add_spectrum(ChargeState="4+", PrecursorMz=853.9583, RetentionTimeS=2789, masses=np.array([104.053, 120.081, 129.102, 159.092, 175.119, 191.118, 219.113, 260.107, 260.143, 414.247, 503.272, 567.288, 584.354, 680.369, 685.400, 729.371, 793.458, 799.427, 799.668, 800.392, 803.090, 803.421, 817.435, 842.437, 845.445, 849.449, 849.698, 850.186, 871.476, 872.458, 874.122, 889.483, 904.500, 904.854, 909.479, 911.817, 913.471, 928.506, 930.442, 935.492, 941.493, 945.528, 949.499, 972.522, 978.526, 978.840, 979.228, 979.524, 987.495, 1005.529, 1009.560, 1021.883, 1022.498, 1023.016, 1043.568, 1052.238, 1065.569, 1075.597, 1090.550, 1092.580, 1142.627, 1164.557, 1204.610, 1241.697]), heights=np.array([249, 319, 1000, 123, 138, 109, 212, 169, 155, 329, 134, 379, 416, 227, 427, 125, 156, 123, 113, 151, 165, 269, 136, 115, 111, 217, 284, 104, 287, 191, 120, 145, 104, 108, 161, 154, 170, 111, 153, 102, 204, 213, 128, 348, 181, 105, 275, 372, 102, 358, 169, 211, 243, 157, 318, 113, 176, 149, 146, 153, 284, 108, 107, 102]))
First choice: MQKEDGGLLKEEVTEGDIAKVVATWTGIPAAR
Estimated probability: 0.90
Also possible: none close
Elemental formula: C149H246N40O49S
Calculated mass: 3411.7708 Da
Precursor mass error: +9.7 ppm
Explained intensity: 35%
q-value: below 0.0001
Annotated peaks:
- imm M, 104.053
- imm W, 159.092
- y1, 175.119
- b2, 260.107
- y4, 414.247
- y6, 584.354
- y7, 685.400
- b13^2+, 729.371
- precursor-18^4+, 849.449
- precursor-17^4+, 849.698
- y8, 871.476
- b17^2+, 930.442
- y9, 972.522
- y19^2+, 978.526
- b19^2+, 1022.498
- y10, 1043.568
- y21^2+, 1092.580
- y11, 1142.627
- y12, 1241.697

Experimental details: The origin of the sample is Akkermansia muciniphila ATCC BAA-835. The study examines how the gut bacterium Akkermansia muciniphila MucT adapts at the proteome level to dietary proanthocyanidins, with attention to iron acquisition and xenosiderophore uptake. Cultures were grown in basal medium with cranberry PACs, grape skin PACs, urolithin A or a vehicle control, in triplicate, and harvested after 12 and 21 hours. Sample conditions: strain: MucT (ATCC BAA-835); material: cells; medium: basal medium; treatment: vehicle control; time: 12 h. The sample was digested using trypsin. Fragmentation was carried out by HCD, with Orbitrap Exploris 480 as the instrument.